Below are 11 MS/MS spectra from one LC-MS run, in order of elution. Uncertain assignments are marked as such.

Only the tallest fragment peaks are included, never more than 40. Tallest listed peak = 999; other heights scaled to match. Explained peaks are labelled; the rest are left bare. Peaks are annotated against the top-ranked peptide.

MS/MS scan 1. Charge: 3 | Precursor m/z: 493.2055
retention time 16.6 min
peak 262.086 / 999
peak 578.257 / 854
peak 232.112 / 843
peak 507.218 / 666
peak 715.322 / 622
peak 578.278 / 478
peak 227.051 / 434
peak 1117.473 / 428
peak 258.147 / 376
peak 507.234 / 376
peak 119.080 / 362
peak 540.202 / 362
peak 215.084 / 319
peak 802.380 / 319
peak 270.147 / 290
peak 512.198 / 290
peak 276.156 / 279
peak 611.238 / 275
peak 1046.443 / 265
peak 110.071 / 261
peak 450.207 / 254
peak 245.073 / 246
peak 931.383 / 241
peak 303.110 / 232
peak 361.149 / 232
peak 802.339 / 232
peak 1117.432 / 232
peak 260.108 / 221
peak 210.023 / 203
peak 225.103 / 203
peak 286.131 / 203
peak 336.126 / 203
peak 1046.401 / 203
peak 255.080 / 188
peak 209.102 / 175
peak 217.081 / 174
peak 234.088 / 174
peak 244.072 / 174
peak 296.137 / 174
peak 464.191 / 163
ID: none found

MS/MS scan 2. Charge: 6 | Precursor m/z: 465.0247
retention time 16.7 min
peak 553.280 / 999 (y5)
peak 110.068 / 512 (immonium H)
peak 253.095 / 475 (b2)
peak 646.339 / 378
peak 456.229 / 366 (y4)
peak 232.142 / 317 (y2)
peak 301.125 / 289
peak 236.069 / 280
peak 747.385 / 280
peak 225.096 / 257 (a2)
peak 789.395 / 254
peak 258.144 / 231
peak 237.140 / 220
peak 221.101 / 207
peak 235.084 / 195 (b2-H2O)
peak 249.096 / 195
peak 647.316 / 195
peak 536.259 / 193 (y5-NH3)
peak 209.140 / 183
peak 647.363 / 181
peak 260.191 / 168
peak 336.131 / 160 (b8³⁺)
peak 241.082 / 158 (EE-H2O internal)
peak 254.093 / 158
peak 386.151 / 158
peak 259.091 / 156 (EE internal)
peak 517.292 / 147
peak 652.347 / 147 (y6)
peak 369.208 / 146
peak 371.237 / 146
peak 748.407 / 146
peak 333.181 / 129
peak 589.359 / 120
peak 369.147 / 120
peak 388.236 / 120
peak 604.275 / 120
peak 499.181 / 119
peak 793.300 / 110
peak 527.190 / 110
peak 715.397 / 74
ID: DHEHKDDEDDSEEDYHHVPSHGR
P(correct): 90%

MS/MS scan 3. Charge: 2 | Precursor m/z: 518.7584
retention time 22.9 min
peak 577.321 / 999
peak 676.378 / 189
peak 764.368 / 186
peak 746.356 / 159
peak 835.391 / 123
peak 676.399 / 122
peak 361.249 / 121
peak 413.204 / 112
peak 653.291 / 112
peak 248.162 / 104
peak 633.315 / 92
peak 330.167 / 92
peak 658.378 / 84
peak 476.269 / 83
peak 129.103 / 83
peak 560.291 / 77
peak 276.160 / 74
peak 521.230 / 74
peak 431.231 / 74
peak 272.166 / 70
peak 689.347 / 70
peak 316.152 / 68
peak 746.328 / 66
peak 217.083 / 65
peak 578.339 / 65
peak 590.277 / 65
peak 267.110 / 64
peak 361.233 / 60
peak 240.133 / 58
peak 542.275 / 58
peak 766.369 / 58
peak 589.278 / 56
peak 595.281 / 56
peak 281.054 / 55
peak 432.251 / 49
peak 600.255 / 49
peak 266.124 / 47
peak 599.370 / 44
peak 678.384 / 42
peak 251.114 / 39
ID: no peptide assigned

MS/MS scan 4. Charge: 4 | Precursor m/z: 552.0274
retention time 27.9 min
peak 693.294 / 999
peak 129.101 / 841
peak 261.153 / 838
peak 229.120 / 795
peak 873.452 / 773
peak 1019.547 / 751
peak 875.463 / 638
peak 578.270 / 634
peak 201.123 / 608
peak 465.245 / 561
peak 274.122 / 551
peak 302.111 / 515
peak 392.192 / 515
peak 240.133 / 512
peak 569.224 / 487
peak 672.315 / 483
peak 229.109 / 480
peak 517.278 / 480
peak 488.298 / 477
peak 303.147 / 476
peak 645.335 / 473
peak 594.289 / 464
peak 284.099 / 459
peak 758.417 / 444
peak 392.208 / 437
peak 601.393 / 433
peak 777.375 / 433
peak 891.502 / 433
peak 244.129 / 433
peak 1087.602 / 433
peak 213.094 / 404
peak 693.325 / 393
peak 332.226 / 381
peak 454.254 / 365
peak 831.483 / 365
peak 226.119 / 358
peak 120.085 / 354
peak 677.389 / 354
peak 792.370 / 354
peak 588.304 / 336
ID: no confident match

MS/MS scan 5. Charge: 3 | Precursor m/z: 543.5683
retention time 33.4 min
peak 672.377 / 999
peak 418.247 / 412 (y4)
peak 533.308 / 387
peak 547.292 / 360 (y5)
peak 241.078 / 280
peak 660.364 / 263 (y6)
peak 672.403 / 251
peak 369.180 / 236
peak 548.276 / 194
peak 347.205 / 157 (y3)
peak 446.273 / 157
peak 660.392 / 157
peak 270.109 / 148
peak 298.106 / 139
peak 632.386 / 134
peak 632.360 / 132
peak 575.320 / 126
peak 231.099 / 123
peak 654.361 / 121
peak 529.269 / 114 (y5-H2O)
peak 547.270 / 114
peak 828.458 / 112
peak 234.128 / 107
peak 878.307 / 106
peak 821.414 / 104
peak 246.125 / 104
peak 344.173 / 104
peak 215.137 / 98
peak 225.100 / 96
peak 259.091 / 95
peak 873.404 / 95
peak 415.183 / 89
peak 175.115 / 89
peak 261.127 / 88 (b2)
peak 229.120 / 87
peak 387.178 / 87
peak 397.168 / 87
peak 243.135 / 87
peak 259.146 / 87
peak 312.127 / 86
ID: M[Oxidation]LC[Carbamidomethyl]DSWC[Carbamidomethyl]IEAATR
P(correct): 90%

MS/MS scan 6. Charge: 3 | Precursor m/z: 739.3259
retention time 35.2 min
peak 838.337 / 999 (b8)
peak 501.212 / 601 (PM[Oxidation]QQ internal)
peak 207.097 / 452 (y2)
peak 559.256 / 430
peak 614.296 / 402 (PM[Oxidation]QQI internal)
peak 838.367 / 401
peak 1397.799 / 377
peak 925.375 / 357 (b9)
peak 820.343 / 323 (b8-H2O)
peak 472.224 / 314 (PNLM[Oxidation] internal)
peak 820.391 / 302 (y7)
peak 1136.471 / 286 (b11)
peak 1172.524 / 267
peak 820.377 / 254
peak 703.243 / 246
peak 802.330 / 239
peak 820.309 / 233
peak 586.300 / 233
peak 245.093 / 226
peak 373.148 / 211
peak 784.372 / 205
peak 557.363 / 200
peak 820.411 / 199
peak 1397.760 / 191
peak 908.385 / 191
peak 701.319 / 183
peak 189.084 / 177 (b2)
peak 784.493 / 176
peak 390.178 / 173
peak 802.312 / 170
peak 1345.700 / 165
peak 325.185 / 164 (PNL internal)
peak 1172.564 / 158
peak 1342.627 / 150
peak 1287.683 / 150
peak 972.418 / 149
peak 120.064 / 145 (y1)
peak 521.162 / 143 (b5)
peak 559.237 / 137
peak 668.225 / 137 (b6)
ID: STGC[Carbamidomethyl]DFAVSPNLM[Oxidation]PM[Oxidation]QQIST
P(correct): 90%

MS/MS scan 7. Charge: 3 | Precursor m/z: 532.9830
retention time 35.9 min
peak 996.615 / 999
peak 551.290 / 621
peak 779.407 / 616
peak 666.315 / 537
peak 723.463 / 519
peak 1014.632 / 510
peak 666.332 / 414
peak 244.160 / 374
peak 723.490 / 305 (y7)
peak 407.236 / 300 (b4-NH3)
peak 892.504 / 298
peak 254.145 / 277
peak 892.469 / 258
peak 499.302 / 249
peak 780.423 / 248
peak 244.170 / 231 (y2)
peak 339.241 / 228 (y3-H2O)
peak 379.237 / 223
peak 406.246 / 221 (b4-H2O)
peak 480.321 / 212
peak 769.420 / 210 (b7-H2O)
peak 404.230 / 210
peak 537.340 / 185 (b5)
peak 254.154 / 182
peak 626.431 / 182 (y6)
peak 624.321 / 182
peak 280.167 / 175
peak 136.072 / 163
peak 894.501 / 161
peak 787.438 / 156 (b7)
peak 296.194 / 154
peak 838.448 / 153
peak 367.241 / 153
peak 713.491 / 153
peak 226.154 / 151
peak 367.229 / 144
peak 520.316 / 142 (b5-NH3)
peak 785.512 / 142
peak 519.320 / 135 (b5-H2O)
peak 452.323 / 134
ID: QPVVIYSSPGVILPK
P(correct): 90%

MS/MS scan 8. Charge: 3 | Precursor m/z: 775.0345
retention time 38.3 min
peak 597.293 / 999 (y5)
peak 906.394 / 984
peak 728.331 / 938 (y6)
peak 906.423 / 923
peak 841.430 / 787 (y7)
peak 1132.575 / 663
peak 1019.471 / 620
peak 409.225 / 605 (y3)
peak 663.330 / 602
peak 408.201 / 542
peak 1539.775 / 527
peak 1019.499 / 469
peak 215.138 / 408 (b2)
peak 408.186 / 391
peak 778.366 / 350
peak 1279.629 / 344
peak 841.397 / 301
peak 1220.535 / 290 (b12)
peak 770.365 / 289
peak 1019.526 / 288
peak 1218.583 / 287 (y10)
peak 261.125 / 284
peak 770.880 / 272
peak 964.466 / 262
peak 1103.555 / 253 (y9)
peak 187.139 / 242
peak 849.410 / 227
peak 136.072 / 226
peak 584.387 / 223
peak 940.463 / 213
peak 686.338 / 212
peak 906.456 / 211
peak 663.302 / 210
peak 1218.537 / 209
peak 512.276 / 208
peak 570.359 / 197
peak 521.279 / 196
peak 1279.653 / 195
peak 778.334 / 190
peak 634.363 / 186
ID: TIIDM[Oxidation]SSANGVDYVIMGMPHR
P(correct): 90%

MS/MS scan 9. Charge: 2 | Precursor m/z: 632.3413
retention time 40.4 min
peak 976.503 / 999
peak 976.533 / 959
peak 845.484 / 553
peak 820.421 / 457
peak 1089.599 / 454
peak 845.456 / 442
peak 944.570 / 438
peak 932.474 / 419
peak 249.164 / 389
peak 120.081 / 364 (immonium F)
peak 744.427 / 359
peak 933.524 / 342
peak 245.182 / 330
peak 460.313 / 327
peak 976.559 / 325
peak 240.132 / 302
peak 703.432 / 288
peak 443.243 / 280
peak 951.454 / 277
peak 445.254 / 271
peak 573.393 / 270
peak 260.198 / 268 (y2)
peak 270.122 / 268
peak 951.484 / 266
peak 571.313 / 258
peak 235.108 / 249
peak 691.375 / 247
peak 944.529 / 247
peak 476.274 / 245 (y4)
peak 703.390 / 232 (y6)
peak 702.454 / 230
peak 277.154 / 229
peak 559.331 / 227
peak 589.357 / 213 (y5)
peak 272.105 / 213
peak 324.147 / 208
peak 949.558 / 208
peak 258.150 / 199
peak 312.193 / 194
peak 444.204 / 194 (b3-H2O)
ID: QWFVNITDIK
P(correct): 65%

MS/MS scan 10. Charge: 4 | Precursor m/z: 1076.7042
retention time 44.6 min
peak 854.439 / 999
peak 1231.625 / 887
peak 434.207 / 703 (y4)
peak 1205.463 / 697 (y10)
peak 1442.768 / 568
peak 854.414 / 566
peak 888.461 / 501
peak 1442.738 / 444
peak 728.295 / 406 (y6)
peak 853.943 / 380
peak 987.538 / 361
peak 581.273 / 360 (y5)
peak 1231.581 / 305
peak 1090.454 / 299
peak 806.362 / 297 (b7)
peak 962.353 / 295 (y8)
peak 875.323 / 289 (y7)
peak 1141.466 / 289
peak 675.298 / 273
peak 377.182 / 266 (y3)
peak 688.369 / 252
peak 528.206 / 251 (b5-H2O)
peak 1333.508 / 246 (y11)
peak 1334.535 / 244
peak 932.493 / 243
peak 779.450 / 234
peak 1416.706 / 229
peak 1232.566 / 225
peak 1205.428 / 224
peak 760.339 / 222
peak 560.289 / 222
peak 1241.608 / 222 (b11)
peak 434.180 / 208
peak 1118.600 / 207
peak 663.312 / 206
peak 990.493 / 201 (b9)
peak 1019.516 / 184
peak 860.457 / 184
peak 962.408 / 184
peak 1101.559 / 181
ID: EGVMEFLLANHPLDC[Carbamidomethyl]PIC[Carbamidomethyl]DQGGEC[Carbamidomethyl]DLQDQSM[Oxidation]M[Oxidation]FGSDR
P(correct): 90%

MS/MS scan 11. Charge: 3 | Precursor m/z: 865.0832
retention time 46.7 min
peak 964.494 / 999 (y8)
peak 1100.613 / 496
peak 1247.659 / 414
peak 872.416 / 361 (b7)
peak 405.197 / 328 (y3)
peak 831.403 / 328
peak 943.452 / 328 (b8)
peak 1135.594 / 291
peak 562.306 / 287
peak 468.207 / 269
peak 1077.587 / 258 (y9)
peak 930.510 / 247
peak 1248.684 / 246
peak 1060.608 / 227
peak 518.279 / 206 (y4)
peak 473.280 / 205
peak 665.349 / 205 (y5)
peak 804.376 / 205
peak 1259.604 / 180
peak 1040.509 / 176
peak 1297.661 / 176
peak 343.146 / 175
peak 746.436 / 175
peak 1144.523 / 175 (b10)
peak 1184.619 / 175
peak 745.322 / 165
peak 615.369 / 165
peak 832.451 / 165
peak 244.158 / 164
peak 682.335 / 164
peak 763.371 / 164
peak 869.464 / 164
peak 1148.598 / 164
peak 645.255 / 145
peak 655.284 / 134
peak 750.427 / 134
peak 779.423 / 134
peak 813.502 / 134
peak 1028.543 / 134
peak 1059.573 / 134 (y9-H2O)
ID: QELIEC[Carbamidomethyl]VANSDEQLGELFLEEK
P(correct): 90%

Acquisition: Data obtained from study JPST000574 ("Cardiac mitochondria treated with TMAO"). The sample was obtained from Mus musculus. The study asks whether trimethylamine N-oxide (TMAO), elevated when brown adipose tissue fails in heart failure, impairs cardiac mitochondria. Cardiac mitochondrial fractions from wild-type mice infused with TMAO or PBS were separated by SDS-PAGE; each lane was cut into 7 gel sections and each section digested and injected in duplicate. Cardiac mitochondrial fractions; SDS-PAGE lanes cut into 7 sections, in-gel trypsin digestion; nano-LC (ChromeXP C18 chip, trap and elute, 40 min gradient) coupled to TripleTOF 5600+ via nano-ESI, duplicate injections. Conditions of this sample: run type: fraction series; material: cardiac mitochondria; extract: SDS-PAGE in-gel tryptic digest. Enzyme: trypsin. The spectra were recorded on TripleTOF 5600.